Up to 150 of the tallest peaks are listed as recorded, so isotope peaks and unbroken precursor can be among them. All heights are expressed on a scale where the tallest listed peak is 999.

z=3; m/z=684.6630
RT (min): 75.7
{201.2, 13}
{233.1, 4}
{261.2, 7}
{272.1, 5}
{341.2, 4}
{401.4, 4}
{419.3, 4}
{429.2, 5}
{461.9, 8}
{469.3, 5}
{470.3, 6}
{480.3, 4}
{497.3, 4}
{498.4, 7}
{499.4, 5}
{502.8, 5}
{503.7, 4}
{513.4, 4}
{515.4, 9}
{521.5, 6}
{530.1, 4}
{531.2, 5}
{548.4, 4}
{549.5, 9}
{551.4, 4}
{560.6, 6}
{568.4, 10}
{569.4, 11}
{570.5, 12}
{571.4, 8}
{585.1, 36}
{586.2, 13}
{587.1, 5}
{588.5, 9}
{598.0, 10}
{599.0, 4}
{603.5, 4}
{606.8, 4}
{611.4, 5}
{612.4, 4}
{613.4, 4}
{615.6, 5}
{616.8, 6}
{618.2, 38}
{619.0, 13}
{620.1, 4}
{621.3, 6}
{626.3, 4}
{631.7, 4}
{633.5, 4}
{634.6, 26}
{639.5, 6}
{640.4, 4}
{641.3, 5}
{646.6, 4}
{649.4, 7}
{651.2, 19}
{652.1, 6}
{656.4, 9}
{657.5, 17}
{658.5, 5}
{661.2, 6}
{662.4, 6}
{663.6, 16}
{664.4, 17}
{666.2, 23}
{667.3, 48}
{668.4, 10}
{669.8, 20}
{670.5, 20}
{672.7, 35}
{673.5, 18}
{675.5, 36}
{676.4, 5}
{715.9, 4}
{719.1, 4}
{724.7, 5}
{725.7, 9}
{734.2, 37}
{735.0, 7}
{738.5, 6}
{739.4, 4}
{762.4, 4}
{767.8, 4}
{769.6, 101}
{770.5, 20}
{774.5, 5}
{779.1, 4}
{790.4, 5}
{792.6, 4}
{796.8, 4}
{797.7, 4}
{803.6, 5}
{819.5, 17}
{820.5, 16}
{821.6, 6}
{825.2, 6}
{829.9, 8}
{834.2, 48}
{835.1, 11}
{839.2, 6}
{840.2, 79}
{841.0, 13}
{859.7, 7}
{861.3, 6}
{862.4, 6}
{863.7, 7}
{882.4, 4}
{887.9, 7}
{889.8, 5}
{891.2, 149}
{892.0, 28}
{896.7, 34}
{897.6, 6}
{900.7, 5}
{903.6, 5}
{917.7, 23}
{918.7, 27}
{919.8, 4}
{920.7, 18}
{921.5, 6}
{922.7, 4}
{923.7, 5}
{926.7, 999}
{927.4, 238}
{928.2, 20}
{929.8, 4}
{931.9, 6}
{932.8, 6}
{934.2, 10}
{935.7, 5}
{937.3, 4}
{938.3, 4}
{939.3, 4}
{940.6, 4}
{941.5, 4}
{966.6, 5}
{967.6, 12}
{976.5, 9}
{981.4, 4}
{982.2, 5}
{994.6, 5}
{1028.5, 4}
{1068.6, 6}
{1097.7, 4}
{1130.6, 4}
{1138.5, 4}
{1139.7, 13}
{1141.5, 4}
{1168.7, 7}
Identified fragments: y9++ at 585.1, y10++ at 634.6, y12++ at 734.2, y13++ at 769.6, y14++ at 834.2, y15++ at 891.2, y16++ at 926.7, y16+++ at 618.2, a10 at 927.4
ID: TVANEAQAVACGYWHLYR, probable
Theoretical neutral mass: 2050.9683 Da
Precursor error: -0.6 ppm
Backbone bonds with an ion: 7 of 17
Organism: Clostridioides difficile
Measured neutral mass: 2050.967 Da
Order not fixed by the main ion series: T1-V2, Q7-A8, A10-R18

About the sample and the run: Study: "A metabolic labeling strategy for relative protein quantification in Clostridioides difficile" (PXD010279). Biological source: Clostridioides difficile 630. Conditions of this sample: strain: 630Δerm; material: cells; extract: cytosolic protein fraction; medium: brain heart infusion (BHI) complex medium; time: late exponential phase; internal standard: 15N-labelled cells grown on 15N-CDCM. The proteins were cleaved with trypsin. Spectra were acquired by CID fragmentation; the instrument was LTQ Orbitrap Velos. Expect fragment mass errors of up to 0.5 m/z.